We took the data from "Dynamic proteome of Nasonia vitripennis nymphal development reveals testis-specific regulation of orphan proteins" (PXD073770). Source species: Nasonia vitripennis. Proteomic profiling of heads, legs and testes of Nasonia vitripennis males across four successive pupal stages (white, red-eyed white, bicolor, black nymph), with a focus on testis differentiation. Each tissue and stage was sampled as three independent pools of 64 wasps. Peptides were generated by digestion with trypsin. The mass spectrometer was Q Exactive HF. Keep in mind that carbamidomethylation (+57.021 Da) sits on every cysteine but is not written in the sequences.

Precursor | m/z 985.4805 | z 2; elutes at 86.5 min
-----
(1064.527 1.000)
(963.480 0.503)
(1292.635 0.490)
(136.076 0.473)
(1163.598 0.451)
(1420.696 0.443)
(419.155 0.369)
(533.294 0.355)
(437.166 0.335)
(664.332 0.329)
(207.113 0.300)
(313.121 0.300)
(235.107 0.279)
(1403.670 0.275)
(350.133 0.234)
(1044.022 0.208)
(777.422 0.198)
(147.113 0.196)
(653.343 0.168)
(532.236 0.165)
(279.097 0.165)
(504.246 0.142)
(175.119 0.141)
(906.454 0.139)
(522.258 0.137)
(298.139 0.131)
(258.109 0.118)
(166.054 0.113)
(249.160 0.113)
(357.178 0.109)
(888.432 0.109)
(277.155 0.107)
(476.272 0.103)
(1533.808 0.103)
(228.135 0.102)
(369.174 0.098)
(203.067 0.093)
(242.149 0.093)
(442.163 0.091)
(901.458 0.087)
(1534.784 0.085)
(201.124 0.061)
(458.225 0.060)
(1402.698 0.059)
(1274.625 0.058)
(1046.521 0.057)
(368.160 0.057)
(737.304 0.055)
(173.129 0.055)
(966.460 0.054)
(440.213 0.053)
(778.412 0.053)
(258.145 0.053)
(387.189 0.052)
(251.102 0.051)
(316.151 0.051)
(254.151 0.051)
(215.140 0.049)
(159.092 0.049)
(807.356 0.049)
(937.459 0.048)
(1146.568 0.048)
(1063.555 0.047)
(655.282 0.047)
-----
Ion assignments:
1064.527 y10
963.480 y9
1292.635 y12
136.076 imm Y
1163.598 y11
1420.696 y13
419.155 b4-H2O
533.294 y5
437.166 b4
664.332 y6
207.113 a2
235.107 b2
1403.670 y13-NH3
350.133 b3
777.422 y7
147.113 y1
532.236 b5-H2O
279.097 internal YD
906.454 y8
298.139 internal DSI-H2O
258.109 internal QE
357.178 internal QEV
476.272 y4
203.067 internal DS
242.149 internal IQ
201.124 internal SI
458.225 internal SIQE
1402.698 y13-H2O
1274.625 y12-H2O
1046.521 y10-H2O
173.129 internal SI-CO
258.145 y2-H2O
387.189 internal EVTG
251.102 internal YD-CO
316.151 internal DSI
807.356 b7
1146.568 y11-NH3
Top hit: AYDSIQEVTGEIMGSLEK
Reliability: good, 90%
Runners-up: n/a
Modified residues: none | Formula: C84H136N20O32S | Mass error: +5.8 ppm | Share of listed intensity explained: 75% | Bond coverage: 14 of 17 | Residues whose order the peaks leave open: A1-Y2, S15-E17